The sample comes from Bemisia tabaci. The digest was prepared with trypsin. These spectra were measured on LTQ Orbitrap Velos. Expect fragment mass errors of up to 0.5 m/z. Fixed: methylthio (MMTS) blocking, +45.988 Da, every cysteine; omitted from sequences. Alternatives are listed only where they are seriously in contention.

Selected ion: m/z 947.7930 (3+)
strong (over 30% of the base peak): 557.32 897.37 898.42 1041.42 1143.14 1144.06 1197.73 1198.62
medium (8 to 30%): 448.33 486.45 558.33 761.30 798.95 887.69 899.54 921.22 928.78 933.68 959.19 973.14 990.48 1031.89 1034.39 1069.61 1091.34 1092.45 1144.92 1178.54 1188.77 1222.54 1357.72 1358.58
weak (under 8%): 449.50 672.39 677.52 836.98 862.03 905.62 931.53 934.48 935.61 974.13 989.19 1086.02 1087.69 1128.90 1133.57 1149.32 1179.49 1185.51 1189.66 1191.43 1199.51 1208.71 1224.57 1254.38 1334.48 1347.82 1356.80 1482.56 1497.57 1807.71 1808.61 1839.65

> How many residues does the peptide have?
It contains 26 residues.

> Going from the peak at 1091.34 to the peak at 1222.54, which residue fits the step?
The peaks are 131.20 apart, matching methionine (M) with residue mass 131.04.

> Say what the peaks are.
486.45	y4+
557.32	y5+ +A
672.39	y6+ +D
897.37	y8+ +PQ
1034.39	y9+ +H
1091.34	y10+ +G
1222.54	y11+ +M
677.52	y12++ +M
1482.56	y13+ +E
905.62	y16++ +TIL
933.68	y17++ +G
990.48	y18++ +I
1041.42	y19++ +T
1149.32	y21++ +TD
1197.73	y22++ +P
1254.38	y23++ +I
448.33	b4+
761.30	b7+ +PTD
1133.57	b11+
1807.71	b17+
973.14	b18++ +H
1143.14	b21++ +PQD
1178.54	b22++ +A
1031.89	y19-H2O++
1188.77	y22-H2O++
558.33	y5+ 13C
898.42	y8+ 13C
1092.45	y10+ 13C
1808.61	b17+ 13C

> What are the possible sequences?
1. KGCIPTDTIGTILEMMGHPQDAPTLR | 99%